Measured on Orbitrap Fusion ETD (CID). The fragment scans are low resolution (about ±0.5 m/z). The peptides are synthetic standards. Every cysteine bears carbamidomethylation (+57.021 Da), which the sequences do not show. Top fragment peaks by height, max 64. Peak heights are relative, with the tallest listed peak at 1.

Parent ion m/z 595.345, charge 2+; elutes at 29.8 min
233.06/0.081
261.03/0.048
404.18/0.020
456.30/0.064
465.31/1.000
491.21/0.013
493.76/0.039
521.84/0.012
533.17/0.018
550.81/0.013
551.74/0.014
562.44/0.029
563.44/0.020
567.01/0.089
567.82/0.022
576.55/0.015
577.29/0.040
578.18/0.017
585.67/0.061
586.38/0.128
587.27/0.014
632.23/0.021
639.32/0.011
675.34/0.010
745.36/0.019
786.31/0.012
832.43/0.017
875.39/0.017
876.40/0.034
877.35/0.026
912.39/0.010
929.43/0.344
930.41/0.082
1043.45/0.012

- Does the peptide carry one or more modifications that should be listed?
  No reportable modification.

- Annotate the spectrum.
  y(3) (404.18), y(4) (533.17), y(5) (632.23), y(8) (929.43), y(8)^2 (465.31), b(2) (261.03), b(7) (786.31), b(9) (1043.45), y(8)-18^2 (456.30), b(6)-18 (639.32), a(2) (233.06), precursor-18^2 (586.38), y(8)+i (930.41)

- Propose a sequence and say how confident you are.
  FIPSLVEKEK
Match probability: 99%